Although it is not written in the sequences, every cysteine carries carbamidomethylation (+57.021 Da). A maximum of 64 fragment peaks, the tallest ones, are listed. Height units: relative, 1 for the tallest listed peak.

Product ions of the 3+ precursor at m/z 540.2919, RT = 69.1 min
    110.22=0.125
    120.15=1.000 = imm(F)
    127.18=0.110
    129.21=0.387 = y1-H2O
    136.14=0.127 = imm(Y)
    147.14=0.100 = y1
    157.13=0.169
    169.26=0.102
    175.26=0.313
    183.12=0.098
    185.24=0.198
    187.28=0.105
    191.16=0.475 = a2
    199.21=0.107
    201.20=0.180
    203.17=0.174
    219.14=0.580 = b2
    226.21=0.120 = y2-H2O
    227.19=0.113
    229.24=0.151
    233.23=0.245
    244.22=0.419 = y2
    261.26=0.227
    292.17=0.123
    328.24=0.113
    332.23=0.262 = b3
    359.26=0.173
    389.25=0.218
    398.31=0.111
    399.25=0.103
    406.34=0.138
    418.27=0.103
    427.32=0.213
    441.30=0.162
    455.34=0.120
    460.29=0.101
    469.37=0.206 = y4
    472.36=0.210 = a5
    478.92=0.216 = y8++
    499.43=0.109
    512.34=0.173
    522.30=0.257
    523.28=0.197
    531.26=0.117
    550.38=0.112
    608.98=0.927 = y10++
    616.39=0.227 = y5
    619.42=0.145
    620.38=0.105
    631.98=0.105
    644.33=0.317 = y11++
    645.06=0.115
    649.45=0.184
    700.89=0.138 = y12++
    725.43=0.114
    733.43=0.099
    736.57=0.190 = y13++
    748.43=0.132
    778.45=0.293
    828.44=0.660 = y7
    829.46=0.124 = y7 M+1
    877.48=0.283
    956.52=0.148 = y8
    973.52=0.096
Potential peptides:
* FALAPYKPDFPQPK (0.99)
Molecular formula: C80H115N17O19
Calculated mass: 1617.8555 Da
Share of listed intensity explained: 50%
Bond coverage: 10 of 13
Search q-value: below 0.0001
Observed mass: 1617.854 Da
Residues whose order the peaks leave open: P5-Y6, P8-D9, P11-Q12

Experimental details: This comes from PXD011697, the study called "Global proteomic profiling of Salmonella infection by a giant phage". Sample: Salmonella phage SPN3US. Recorded for this sample: material: cells; medium: M9CA medium with glucose. The protein sample was treated with trypsin for digestion. The data come from Orbitrap Fusion Lumos. Fragment m/z values are accurate only to about 0.5.